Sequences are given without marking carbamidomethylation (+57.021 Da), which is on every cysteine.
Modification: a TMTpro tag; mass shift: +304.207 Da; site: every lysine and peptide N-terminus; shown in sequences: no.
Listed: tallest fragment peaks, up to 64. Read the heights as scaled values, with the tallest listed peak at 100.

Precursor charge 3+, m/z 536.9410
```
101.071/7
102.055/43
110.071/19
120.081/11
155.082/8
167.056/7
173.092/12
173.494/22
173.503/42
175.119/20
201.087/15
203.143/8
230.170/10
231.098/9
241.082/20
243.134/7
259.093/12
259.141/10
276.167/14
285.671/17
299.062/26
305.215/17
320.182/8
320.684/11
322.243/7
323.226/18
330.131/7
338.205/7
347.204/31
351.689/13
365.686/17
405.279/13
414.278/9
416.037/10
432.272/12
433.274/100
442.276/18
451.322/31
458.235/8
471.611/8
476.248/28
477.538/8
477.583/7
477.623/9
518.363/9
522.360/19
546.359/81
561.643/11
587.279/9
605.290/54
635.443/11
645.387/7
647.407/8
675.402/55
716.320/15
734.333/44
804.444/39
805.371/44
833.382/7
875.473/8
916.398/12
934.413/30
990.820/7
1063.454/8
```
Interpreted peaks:
ion	m/z
y1 +R	175.119
y2 +T	276.167
y3 +A	347.204
y4 +E	476.248
y5 +E	605.290
y6 +E	734.333
y7 +A	805.371
y8 +E	934.413
y9 +E	1063.454
b1 +Q	433.274
b2 +L	546.359
b3 +E	675.402
b4 +E	804.444
b5 +A	875.473
y2-NH3	259.141
y4-H2O	458.235
y5-H2O	587.279
y6-H2O	716.320
y8-H2O	916.398
a1	405.279
a2	518.363
a3	647.407
AT-H2O internal	155.082
AT internal	173.092
EA internal	201.087
EE-CO internal	231.098
EE-H2O internal	241.082
LE internal	243.134
EE internal	259.093
EEA internal	330.131
immonium Q	101.071
immonium E	102.055
intact tag	305.215
Shortlist: {"QLEEAEEEATR": "99%"}
Modified residues: only the fixed ones
Precursor error: +3.0 ppm
Explained intensity: 66%
Cleavages seen: 10 of 10
Source protein: Myosin-10 (Myh10, Q61879)
Species: Mus musculus
Measured neutral mass: 1607.801 Da

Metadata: Source organism: Mus musculus. The proteins had been digested by trypsin. Measured on Orbitrap Fusion (HCD).